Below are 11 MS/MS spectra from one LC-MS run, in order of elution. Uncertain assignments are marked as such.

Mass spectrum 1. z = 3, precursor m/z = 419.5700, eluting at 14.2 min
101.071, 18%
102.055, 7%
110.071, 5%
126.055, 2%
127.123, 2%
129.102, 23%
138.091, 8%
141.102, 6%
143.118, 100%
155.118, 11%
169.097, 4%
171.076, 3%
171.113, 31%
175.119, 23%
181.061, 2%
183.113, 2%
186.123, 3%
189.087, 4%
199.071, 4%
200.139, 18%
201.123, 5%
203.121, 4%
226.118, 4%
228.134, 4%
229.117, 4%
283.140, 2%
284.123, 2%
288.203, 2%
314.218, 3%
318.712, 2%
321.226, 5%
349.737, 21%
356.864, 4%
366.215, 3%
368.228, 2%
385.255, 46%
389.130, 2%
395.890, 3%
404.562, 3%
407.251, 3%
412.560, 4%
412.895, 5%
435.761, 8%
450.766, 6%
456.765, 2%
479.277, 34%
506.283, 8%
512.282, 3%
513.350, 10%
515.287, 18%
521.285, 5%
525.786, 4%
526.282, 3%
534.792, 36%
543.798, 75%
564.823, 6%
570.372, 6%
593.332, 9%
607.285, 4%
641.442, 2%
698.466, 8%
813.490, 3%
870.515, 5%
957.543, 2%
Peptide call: AVESGDKK[Carbamidomethyl]PLR (confidence 0.35); alternatively AVESGDK[Carbamidomethyl]KPLR (confidence 0.35); alternatively AVESGD[Carbamidomethyl]KKPLR (confidence 0.05)
Annotation for the leading candidate: a2 = 143.118, y9²⁺ = 543.798, y3 = 385.255, y9-H2O²⁺ = 534.792, y8²⁺ = 479.277, b2 = 171.113, y1 = 175.119, y5²⁺ = 349.737, y10²⁺ = 593.332, y7²⁺ = 435.761, y5 = 698.466, E immonium = 102.055, y4 = 570.372, int VE-CO = 201.123, y7 = 870.515, int VE = 229.117, y6²⁺ = 407.251, y6 = 813.490, int KK[Carbamidomethyl] = 314.218, y10³⁺ = 395.890, y3-NH3 = 368.228, y8 = 957.543, int ESGD = 389.130, y2 = 288.203

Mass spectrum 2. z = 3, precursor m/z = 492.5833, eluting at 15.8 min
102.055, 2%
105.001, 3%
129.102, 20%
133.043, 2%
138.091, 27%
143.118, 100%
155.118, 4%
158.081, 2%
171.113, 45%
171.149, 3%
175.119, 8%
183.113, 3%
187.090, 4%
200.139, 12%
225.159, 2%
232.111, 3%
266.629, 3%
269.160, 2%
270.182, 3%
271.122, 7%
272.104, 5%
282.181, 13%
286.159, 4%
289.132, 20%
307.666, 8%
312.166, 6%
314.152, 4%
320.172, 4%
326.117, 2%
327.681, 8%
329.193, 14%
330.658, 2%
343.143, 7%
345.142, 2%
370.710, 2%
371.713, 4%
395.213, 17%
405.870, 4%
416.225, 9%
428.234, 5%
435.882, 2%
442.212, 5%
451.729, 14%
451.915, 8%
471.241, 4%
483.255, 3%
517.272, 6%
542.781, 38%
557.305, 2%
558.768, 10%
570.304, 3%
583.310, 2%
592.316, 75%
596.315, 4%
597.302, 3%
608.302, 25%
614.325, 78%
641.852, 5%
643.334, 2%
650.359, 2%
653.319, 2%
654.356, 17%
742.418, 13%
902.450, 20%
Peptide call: no peptide assigned

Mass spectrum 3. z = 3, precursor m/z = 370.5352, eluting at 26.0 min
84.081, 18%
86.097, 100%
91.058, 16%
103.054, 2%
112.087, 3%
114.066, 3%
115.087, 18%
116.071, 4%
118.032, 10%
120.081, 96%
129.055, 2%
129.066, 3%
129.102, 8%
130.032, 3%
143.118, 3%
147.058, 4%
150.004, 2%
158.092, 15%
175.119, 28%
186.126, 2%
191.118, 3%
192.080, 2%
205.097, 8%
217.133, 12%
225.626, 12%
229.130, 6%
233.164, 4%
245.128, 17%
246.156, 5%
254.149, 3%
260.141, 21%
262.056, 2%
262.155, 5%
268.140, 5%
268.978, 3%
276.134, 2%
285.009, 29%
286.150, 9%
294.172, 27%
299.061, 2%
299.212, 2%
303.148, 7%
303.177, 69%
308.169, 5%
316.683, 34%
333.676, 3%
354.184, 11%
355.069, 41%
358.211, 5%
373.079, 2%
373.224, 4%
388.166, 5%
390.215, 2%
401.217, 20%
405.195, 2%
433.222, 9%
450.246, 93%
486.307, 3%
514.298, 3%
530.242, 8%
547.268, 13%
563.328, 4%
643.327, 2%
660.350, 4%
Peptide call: [Carbamyl]-MKPFIFGAR (confidence 0.75); alternatively MK[Carbamyl]PFIFGAR (confidence 0.10)
Annotation for the leading candidate: L/I immonium = 86.097, F immonium = 120.081, y4 = 450.246, y3 = 303.177, y1 = 175.119, K-NH3 immonium = 84.081, int PF = 245.128, y1-NH3 = 158.092, b4 = 547.268, y4²⁺ = 225.626, int PF-CO = 217.133, y4-NH3 = 433.222, y3-NH3 = 286.150, b4-NH3 = 530.242, int FG = 205.097, b2 = 303.148, y2-NH3 = 229.130, y2 = 246.156, int PFI = 358.211, y5 = 563.328, a1 = 147.058, b5 = 660.350, int KPF = 373.224, int GA = 129.066, R-NH3 immonium = 112.087, int KPFI = 486.307, b5-NH3 = 643.327, int FGA = 276.134

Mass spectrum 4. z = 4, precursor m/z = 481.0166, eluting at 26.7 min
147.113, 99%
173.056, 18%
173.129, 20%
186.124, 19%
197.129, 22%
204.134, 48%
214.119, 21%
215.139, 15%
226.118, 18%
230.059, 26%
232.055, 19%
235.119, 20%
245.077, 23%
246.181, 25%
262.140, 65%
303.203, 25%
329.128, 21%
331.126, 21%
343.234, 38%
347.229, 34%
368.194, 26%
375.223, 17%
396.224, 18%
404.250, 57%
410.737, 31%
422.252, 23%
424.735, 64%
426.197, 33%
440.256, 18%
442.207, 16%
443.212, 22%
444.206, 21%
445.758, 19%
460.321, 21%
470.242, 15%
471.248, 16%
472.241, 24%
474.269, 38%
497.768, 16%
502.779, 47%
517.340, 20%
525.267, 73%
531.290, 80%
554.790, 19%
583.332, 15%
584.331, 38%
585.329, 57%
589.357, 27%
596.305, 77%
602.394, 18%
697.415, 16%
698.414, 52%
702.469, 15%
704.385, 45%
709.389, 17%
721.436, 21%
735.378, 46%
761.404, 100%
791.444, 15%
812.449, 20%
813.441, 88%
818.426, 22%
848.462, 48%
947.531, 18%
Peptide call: [Carbamidomethyl]-VKHPSEIVNVGDEITVK (confidence 0.35); alternatively VKH[Carbamidomethyl]PSEIVNVGDEITVK (confidence 0.20); alternatively VK[Carbamidomethyl]HPSEIVNVGDEITVK (confidence 0.15)
Annotation for the leading candidate: y7 = 761.404, y1 = 147.113, b9²⁺ = 531.290, b7²⁺ = 424.735, y11-NH3²⁺ = 585.329, b7 = 848.462, b6 = 735.378, y6 = 704.385, b8²⁺ = 474.269, y3 = 347.229, y5 = 589.357, b6²⁺ = 368.194, y2 = 246.181, b3 = 422.252, b8 = 947.531

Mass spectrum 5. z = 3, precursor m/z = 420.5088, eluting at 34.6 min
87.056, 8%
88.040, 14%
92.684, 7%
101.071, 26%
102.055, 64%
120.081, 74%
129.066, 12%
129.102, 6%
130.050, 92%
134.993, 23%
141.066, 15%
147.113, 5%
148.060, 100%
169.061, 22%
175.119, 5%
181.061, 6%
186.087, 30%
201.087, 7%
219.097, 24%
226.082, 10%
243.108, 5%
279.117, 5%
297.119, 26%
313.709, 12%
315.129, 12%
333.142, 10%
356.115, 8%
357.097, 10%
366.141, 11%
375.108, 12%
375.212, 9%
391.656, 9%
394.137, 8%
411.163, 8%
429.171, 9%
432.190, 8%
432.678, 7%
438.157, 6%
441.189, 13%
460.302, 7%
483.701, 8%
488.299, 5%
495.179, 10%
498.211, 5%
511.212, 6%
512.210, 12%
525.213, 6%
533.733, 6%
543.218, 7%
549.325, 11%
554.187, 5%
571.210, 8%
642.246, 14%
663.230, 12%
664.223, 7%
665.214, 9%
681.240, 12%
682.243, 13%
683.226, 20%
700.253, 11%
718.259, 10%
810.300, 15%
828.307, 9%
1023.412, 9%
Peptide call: EGQNLDFVGGAE plus an aluminium ion in place of three protons (+23.958 Da), site not determined (confidence 0.90)
Annotation: y1 = 148.060, y1-H2O = 130.050, F immonium = 120.081, a1 = 102.055, int GQ = 186.087, b3-H2O = 297.119, Q immonium = 101.071, y2 = 219.097, b2-H2O = 169.061, b7-H2O = 810.300, b6 = 681.240, int GA = 129.066, b3 = 315.129, b6-H2O = 663.230, y7-H2O = 700.253, int QNLD[Cation:Al] = 495.179, y4 = 333.142, y7 = 718.259, b4 = 429.171, b10-H2O = 1023.412, b7 = 828.307, b4-H2O = 411.163, N immonium = 87.056, y2-H2O = 201.087, int QN = 243.108

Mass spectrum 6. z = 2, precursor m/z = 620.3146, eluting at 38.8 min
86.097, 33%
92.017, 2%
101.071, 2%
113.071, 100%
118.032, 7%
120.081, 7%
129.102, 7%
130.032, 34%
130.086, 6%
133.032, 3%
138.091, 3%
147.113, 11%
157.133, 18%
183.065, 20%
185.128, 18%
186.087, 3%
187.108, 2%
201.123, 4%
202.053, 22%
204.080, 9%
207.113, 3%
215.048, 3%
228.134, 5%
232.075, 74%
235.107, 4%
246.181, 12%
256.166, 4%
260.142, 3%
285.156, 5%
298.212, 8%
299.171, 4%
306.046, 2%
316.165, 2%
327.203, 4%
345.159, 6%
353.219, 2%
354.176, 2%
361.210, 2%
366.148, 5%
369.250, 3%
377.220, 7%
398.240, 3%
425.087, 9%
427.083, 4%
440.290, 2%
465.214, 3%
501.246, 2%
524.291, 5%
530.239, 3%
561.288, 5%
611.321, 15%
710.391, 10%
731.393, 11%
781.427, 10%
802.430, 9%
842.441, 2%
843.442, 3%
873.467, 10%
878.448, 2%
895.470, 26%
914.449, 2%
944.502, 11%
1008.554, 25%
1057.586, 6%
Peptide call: [Carbamyl]-GMINAVSFMVK (confidence 0.80)
Annotation: b2 = 232.075, L/I immonium = 86.097, y8 = 895.470, y9 = 1008.554, y5 = 611.321, y2 = 246.181, y1 = 147.113, y7 = 781.427, y6 = 710.391, a2 = 204.080, F immonium = 120.081, y3 = 377.220, y1-H2O = 129.102, y1-NH3 = 130.086, b3 = 345.159, int SFM = 366.148, y4 = 524.291, int IN = 228.134, int NAV = 285.156, int SF = 235.107, int INA = 299.171, int NA = 186.087, b5 = 530.239, int VSFM = 465.214, int SF-CO = 207.113, int INAV = 398.240, int VS = 187.108, y8-NH3 = 878.448

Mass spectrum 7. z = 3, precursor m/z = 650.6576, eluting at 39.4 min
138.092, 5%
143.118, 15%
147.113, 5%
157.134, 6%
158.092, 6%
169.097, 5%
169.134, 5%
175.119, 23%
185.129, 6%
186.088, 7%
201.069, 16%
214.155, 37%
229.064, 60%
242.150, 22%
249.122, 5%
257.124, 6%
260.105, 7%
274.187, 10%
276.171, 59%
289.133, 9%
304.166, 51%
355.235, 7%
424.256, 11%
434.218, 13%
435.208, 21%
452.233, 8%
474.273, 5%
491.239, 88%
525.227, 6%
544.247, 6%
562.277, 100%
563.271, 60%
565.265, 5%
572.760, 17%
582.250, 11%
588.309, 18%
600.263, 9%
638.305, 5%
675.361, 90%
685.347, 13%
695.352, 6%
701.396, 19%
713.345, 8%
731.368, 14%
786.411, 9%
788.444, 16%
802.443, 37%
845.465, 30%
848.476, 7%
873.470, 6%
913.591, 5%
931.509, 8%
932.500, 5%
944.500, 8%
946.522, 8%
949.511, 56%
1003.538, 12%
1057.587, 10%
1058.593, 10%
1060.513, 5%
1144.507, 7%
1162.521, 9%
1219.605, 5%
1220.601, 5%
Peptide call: [Carbamidomethyl]-VFMQPASEGTGIIAGGAMR (confidence 0.75)
Annotation: y6 = 562.277, y7 = 675.361, y5 = 491.239, b4 = 563.271, a2 = 276.171, b2 = 304.166, y9 = 845.465, y1 = 175.119, int IAG = 242.150, b3 = 435.208, y8 = 788.444, y15-H2O²⁺ = 685.347, y4 = 434.218, y11 = 1003.538, y2-NH3 = 289.133, b11 = 1162.521, b6-H2O = 713.345, y10 = 946.522, b11-H2O = 1144.507, int MQ = 260.105, int GIIA = 355.235, int AGG = 186.088, int IA = 185.129, y1-NH3 = 158.092, int AGGA = 257.124, int IA-CO = 157.134, y13 M+1 = 1220.601, y13 = 1219.605, int PA = 169.097

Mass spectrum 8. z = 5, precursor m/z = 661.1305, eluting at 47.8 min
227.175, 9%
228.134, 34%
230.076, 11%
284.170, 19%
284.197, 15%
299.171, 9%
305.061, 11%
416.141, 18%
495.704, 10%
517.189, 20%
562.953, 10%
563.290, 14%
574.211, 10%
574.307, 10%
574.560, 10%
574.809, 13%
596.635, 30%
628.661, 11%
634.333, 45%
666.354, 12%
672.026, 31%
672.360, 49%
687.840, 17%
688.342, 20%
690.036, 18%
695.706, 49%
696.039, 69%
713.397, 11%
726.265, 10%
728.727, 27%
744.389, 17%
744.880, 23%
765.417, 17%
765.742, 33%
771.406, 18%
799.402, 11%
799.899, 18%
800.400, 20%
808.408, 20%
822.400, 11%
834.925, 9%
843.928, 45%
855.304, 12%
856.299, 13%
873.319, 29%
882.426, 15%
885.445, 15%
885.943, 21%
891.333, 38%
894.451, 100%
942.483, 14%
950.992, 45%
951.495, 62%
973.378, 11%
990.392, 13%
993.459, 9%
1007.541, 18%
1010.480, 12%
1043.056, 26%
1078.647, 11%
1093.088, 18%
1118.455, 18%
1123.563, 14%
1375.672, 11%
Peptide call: DANDTGSTEVQVALLTAQINHLQGHFAE[Carbamidomethyl]HK (confidence 0.50); alternatively DANDTGSTEVQVALLTAQINHLQGHFAEH[Carbamidomethyl]K (confidence 0.15); alternatively DANDTGSTEVQVALLTAQINHLQGH[Carbamidomethyl]FAEHK (confidence 0.05)
Annotation for the leading candidate: y15²⁺ = 894.451, y18³⁺ M+1 = 696.039, y16²⁺ M+1 = 951.495, y17³⁺ M+1 = 672.360, y18³⁺ = 695.706, y14²⁺ = 843.928, y16²⁺ = 950.992, y16³⁺ = 634.333, b9 = 891.333, int VQ = 228.134, y17³⁺ = 672.026, y15³⁺ = 596.635, b9-H2O = 873.319, y19³⁺ = 728.727, y18²⁺ = 1043.056, y15-NH3²⁺ = 885.943, y5 = 688.342, b5 = 517.189, y13²⁺ = 808.408, y13-NH3²⁺ M+1 = 800.400, y2 = 284.170, b11 = 1118.455, y20³⁺ = 771.406, y13-NH3²⁺ = 799.899, b4 = 416.141, y17²⁺ = 1007.541, y11²⁺ = 687.840, y15-H2O²⁺ = 885.445, y7 = 882.426, int VAL = 284.197, y14³⁺ M+1 = 563.290, y9 = 1123.563, y16-NH3²⁺ = 942.483, b10 = 990.392, y8 = 1010.480, b10-NH3 = 973.378, y13-H2O²⁺ = 799.402, int ND = 230.076, b6 = 574.211, y14³⁺ = 562.953, int LL = 227.175, y8-NH3 = 993.459, y14-H2O²⁺ = 834.925, int QVA = 299.171

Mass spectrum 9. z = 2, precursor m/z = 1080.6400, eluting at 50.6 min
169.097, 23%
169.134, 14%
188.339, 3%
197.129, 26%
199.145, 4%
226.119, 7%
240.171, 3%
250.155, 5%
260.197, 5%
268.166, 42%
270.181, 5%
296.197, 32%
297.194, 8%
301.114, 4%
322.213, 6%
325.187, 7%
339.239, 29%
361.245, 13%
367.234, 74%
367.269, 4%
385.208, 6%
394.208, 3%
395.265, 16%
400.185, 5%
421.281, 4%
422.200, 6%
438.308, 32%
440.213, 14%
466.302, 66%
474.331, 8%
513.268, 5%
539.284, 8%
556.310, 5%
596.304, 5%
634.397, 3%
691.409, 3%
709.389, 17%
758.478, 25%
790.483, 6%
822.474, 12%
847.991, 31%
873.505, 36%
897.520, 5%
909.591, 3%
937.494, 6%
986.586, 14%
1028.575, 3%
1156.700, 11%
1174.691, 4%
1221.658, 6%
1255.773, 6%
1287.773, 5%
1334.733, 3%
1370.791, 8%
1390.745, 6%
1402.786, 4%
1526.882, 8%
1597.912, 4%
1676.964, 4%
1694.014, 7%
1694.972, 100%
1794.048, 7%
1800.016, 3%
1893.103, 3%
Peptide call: APVVVPAGVDVK[Carbamyl]INGQVITIK (confidence 0.85)
Formula: C98H170N26O28
Matched intensity: 79%
Cleavages seen: 14 of 20
Annotation: y16 = 1694.972, b4 = 367.234, b5 = 466.302, b3 = 268.166, a5 = 438.308, int PVV = 296.197, y16²⁺ = 847.991, a4 = 339.239, int PV = 197.129, y7 = 758.478, b2 = 169.097, int PVVV = 395.265, int PAGVD = 440.213, b11-H2O = 986.586, int PV-CO = 169.134, y3 = 361.245, y10 = 1156.700, y4 = 474.331, int PAGVDV = 539.284, y14 = 1526.882, y12 = 1370.791, int PAG = 226.119, y17 = 1794.048, int VPAG = 325.187, y11 = 1255.773, b9 = 790.483, b3-H2O = 250.155, y17²⁺ = 897.520, y2 = 260.197, y15 = 1597.912, y16-H2O = 1676.964, int VV = 199.145, b14 = 1402.786, b7 = 634.397, b8 = 691.409, a3 = 240.171, y18 = 1893.103, b18 = 1800.016

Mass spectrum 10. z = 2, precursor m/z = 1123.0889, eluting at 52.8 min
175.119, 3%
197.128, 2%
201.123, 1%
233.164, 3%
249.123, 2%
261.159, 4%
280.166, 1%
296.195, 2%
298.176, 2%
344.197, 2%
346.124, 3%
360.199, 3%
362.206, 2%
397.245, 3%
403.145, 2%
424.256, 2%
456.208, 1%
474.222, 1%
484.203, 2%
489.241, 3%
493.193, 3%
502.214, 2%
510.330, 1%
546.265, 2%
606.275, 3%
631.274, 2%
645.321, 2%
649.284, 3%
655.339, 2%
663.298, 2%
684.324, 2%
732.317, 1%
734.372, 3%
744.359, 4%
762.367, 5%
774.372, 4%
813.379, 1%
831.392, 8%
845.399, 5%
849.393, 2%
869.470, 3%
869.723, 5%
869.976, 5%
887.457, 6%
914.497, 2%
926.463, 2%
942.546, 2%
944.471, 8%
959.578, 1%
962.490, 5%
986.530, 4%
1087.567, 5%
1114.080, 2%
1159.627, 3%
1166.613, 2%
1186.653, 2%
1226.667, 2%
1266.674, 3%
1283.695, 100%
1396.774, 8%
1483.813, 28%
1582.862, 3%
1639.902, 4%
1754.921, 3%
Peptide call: IFTEDGVSIPVTVIEVE[Carbamidomethyl]ANR (confidence 0.60); alternatively IFTEDGVSIPVTVIE[Carbamidomethyl]VEANR (confidence 0.10)
Annotation for the leading candidate: y11 = 1283.695, y13 = 1483.813, b8-H2O = 831.392, b9-H2O = 944.471, y12 = 1396.774, y7 = 887.457, y9 = 1087.567, b9 = 962.490, b7 = 762.367, b7-H2O = 744.359, b2 = 261.159, y15 = 1639.902, y6 = 774.372, y8 = 986.530, a2 = 233.164, y14 = 1582.862, y3 = 360.199, b5 = 606.275, int VSIP = 397.245, y11-NH3 = 1266.674, int TED = 346.124, y1 = 175.119, int FTED = 493.193, a7 = 734.372, y16 = 1754.921, y5 = 645.321, y4 = 546.265, b8 = 849.393, y10 = 1186.653, b3-H2O = 344.197, int SIP = 298.176, int TEDG = 403.145, int FT = 249.123, b3 = 362.206, b6 = 663.298, int PV = 197.128, p-H2O²⁺ = 1114.080, int SI = 201.123, int SIP-H2O = 280.166, int PVTVI = 510.330

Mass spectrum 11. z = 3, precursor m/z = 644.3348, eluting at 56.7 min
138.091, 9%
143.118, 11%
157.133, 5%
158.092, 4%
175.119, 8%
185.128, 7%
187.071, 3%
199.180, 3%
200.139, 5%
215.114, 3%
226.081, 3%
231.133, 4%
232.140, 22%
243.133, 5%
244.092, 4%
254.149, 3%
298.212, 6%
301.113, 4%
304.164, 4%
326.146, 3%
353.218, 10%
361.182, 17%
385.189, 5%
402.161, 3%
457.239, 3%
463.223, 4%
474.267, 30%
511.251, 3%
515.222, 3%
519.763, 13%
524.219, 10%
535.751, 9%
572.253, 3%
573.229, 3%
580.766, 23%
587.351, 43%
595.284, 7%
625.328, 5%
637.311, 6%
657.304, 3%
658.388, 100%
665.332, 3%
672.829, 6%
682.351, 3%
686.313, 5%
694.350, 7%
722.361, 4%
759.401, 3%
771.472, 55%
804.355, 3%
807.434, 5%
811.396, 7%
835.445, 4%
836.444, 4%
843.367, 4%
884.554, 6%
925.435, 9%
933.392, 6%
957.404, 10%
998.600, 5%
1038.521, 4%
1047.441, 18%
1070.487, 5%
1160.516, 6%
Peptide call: [Carbamidomethyl]-RSC[Carbamidomethyl]QSALYHIAEALVR (confidence 0.20); alternatively RSC[Carbamidomethyl]QSALYH[Carbamidomethyl]IAEALVR (confidence 0.15)
Annotation for the leading candidate: y6 = 658.388, y7 = 771.472, y5 = 587.351, b9²⁺ = 580.766, y1 = 175.119, int AL = 185.128, b11²⁺ = 672.829, b10²⁺ = 637.311, b9 = 1160.516, int AL-CO = 157.133, y1-NH3 = 158.092, b9-NH3²⁺ = 572.253

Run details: Sample conditions: method: data-dependent acquisition. Proteolytic enzyme: trypsin. Dissociation method: HCD.